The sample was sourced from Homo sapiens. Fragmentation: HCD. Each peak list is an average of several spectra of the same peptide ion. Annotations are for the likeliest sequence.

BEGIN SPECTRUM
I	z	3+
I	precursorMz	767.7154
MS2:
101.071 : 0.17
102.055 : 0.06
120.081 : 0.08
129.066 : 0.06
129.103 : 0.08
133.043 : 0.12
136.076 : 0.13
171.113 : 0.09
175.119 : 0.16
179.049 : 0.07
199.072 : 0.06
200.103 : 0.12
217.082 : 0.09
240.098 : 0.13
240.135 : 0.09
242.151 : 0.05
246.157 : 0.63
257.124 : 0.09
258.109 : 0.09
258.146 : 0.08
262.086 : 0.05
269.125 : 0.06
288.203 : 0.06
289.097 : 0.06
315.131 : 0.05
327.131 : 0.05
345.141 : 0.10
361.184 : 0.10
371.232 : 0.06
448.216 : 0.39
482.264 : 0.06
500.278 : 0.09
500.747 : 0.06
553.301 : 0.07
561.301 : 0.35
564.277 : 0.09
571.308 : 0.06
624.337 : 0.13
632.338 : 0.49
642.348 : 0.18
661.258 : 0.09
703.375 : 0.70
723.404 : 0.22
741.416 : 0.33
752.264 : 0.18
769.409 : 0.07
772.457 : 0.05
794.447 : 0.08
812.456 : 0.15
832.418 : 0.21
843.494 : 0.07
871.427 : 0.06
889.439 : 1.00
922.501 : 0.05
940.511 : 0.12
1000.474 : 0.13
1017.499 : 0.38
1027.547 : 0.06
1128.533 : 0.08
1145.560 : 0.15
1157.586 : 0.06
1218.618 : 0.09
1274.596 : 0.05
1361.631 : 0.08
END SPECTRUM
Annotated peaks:
- y9, 889.439
- y7, 703.375
- y2, 246.157
- y6, 632.338
- y4, 448.216
- y10, 1017.499
- y5, 561.301
- b7, 741.416
- b7-H2O, 723.404
- y8, 832.418
- b6, 642.348
- Q immonium, 101.071
- y1, 175.119
- y11, 1145.560
- b8, 812.456
- b6-H2O, 624.337
- int(EQ-H2O), 240.098
- y10-NH3, 1000.474
- int(AQ), 200.103
- b9, 940.511
- y3, 361.184
- int(QSE), 345.141
- int(AV), 171.113
- int(EQ), 258.109
- int(SE), 217.082
- b2-H2O, 240.135
- b4, 500.278
- int(QQ), 257.124
- y11-H2O(2+), 564.277
- b8-H2O, 794.447
- b2, 258.146
- y13, 1361.631
- y11-NH3, 1128.533
- b5-H2O, 553.301
- a1, 102.055
- b5, 571.308
- b4-H2O, 482.264
- int(SE-H2O), 199.072
- b3, 371.232
- b10, 1027.547
- y9-H2O, 871.427
- int(QSE-H2O), 327.131
- y12, 1274.596
- b9-H2O, 922.501
- int(QGE), 315.131
- int(AAV), 242.151
Leading candidate: (ac)-SKLEAAVAQSEQQGEAALSDAR (0.98)
Calculated monoisotopic mass: 2300.1244 Da